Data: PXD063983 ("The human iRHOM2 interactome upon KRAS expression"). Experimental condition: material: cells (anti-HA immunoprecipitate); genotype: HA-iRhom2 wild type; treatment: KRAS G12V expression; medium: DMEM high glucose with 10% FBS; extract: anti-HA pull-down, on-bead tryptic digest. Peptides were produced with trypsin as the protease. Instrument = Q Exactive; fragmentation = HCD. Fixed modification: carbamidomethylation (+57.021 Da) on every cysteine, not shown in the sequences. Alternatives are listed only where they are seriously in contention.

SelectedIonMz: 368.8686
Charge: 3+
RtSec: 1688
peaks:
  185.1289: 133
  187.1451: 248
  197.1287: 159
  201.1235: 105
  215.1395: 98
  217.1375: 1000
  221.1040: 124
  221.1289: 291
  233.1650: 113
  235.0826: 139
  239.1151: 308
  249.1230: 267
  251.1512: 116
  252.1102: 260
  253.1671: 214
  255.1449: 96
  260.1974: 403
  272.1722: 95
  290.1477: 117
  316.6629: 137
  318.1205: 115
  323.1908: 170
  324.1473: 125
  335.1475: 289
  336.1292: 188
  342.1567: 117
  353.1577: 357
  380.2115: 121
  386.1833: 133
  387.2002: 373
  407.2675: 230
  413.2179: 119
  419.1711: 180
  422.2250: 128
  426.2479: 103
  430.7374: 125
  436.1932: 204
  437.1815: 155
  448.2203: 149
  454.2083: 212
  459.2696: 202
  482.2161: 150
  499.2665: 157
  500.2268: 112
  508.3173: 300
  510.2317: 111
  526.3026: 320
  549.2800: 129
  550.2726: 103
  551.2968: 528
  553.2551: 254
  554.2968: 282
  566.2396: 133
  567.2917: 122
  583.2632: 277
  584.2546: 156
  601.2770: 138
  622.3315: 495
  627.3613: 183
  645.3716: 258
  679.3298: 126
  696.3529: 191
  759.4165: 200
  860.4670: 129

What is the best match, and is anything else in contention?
{"MLTNHTFIK": 0.99}

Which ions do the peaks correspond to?
ion	m/z
a2	217.1375
y2	260.1974
y5²⁺	323.1908
int. TNH-H2O	335.1475
int. TNH	353.1577
y6²⁺	380.2115
int. HTF	386.1833
y3	407.2675
y7-NH3²⁺	422.2250
y7²⁺	430.7374
int. TNHT	454.2083
int. HTFI	499.2665
int. NHTF	500.2268
y4	508.3173
y5-H2O	627.3613
y5	645.3716
y6	759.4165
y7	860.4670

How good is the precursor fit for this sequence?
The m/z calculates to 368.8672, so the error is +3.8 ppm.